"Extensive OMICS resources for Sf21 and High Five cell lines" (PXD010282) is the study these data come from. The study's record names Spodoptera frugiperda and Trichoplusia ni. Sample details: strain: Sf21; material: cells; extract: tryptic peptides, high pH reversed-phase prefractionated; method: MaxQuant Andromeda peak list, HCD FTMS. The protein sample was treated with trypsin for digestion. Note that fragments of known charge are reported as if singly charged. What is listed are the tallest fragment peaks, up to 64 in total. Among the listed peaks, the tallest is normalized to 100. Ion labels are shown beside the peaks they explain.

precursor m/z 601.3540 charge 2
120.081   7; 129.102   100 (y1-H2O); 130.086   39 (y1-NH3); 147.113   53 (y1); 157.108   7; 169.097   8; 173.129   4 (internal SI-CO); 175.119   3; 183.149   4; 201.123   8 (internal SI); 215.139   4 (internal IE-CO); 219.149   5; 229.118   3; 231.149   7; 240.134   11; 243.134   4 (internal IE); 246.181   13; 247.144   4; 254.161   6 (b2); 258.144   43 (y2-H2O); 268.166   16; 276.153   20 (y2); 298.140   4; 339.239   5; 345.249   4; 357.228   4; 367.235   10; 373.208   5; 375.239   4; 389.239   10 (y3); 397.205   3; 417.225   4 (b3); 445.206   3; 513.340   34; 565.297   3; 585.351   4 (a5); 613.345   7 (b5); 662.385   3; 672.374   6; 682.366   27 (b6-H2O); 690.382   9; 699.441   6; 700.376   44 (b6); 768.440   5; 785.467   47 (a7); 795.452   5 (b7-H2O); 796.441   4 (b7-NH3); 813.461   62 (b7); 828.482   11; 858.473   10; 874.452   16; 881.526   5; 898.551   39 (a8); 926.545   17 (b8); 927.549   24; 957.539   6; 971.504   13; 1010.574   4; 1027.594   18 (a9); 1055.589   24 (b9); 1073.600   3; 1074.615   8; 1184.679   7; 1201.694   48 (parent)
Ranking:
* RPYPVSIIEK - 0.90
Chemical formula: C56H92N14O15; Calculated mass: 1200.6867 Da; Precursor mass error: +5.6 ppm; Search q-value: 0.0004; Precursor neutral mass: 1200.693 Da; Order not fixed by the main ion series: R1-P2, P4-V5